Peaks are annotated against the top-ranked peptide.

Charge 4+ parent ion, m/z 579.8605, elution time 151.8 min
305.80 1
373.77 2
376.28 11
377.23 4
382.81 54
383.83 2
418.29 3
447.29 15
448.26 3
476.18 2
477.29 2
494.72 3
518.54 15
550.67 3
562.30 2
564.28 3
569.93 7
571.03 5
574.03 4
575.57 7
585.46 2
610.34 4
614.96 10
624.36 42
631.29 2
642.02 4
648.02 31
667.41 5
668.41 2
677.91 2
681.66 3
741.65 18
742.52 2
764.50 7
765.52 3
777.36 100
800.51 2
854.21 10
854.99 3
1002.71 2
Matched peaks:
| m/z | ion |
|---|---|
| 376.28 | y1+ |
| 377.23 | y1+ isotope |
| 382.81 | y5++ |
| 418.29 | y6++ |
| 447.29 | y2+ |
| 448.26 | y2+ isotope |
| 610.34 | y3+ |
| 614.96 | y10-H2O++ |
| 624.36 | y10++ |
| 642.02 | b10++ |
| 667.41 | y4+ |
| 668.41 | y4+ isotope |
| 741.65 | b12++ |
| 764.50 | y5+ |
| 765.52 | y5+ isotope |
| 777.36 | b13++ |
| 854.21 | b15++ |
Best candidate: [TMT6plex]-LLPPGIHIVIAQAPGYAK[TMT6plex]
Match confidence: 99%
Modifications: a TMT 6/10/11-plex tag on the N-terminus and a TMT 6/10/11-plex tag on K18 | Formula: C105[13C]8H184N24[15N]2O25 | Calculated mass: 2315.4135 Da | Explained intensity: 73% | Backbone bonds with an ion: 8 of 17 | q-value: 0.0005 | Protein: Carboxypeptidase Z (CPZ, Q66K79) | Species: Homo sapiens | Observed mass: 2315.413 Da

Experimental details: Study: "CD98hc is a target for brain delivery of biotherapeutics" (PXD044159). Origin (species): Homo sapiens. Protein digestion was performed with trypsin. Setup: Orbitrap Fusion, CID. Expect fragment mass errors of up to 0.5 m/z.